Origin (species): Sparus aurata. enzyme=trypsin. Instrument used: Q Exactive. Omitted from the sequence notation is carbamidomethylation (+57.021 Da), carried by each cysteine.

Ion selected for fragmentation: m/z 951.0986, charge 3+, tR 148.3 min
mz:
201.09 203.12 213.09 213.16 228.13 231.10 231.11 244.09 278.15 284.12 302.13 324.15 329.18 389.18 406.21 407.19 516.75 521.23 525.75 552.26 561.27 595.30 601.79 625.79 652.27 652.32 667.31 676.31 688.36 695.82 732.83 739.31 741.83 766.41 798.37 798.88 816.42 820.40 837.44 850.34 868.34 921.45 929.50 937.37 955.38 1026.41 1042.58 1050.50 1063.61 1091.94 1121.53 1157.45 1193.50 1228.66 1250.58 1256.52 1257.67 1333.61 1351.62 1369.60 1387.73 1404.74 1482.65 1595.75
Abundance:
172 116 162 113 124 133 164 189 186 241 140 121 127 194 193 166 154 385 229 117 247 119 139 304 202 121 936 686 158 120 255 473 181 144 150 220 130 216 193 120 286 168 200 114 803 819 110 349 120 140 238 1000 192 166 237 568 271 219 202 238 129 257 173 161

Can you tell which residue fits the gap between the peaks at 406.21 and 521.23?
Peak-to-peak difference 115.02; matches aspartate (D), residue mass 115.03.

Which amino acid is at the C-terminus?
K (lysine).

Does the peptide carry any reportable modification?
Nope.

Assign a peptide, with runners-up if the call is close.
MVLHGGGPATEAETMLVMASESMDQMK (99%)

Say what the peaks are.
y2 (278.15), y3 (406.21), y4 (521.23), y5 (652.27), y6 (739.31), y7 (868.34), y8 (955.38), y9 (1026.41), y10 (1157.45), y11 (1256.52), y12 (1369.60), b2 (231.11), b6 (595.30), b7 (652.32), b9 (820.40), b10 (921.45), b11 (1050.50), b11^2+ (525.75), b12 (1121.53), b12^2+ (561.27), b13 (1250.58), b13^2+ (625.79), b14 (1351.62), b14^2+ (676.31), b15 (1482.65), b15^2+ (741.83), b16 (1595.75), b16^2+ (798.37), y3-17 (389.18), y7-18 (850.34), y8-18 (937.37), b11-18^2+ (516.75), b12-18^2+ (552.26), b14-18 (1333.61), b14-18^2+ (667.31), b15-18^2+ (732.83), a2 (203.12), EA internal (201.09), TE-18 internal (213.09), VL internal (213.16), TE internal (231.10), DQ internal (244.09), ATE-18 internal (284.12), ATE internal (302.13), b16^2+ M+1 (798.88)
Apparently also in the isolation window: EGILNDDIYCPPETAVLLASYAVQAK, 3+, precursor 950.81. Ions: y7 (766.41), y8 (837.44), y10 (1063.61), b10 (1193.50)